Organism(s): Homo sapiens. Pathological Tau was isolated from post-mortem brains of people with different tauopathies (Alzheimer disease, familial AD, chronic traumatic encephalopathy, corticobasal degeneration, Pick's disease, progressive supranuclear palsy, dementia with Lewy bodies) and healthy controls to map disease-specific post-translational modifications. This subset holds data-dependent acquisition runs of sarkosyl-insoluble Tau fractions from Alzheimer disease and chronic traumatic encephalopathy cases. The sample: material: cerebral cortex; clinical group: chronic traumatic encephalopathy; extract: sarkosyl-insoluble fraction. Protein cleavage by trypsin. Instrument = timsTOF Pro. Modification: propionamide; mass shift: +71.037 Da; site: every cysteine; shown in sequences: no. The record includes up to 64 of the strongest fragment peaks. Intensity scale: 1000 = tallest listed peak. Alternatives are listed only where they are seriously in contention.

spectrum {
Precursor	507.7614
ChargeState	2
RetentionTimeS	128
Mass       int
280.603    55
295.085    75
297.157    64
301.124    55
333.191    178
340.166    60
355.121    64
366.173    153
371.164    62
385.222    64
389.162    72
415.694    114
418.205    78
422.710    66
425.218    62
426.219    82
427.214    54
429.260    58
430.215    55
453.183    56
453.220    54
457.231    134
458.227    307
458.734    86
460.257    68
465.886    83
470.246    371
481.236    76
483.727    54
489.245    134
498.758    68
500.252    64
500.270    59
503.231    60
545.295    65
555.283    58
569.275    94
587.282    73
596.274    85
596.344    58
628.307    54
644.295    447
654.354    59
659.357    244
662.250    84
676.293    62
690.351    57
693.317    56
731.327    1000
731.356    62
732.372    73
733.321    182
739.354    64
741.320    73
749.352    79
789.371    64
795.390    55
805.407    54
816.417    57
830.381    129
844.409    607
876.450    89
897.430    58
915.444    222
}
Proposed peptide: VALSCHGTR - 99%
Modifications: only the fixed ones | Theoretical neutral mass: 1013.5076 Da | Matched intensity: 48% | Bonds covered: 7 of 8 | Source protein: Protein TANC2 (TANC2, Q9HCD6) | Residues: 384-392 | Taxon: Homo sapiens | Precursor neutral mass: 1013.508 Da | Termini: one end was not made by the enzyme | Residues whose order the peaks leave open: T8-R9
Fragment assignments:
  333.191 y3
  366.173 y6²⁺
  422.710 y7²⁺
  453.220 y4-NH3
  458.227 y8²⁺
  470.246 y4
  498.758 precursor-H2O²⁺
  644.295 y5
  731.327 y6
  739.354 b7
  844.409 y7
  897.430 y8-H2O
  915.444 y8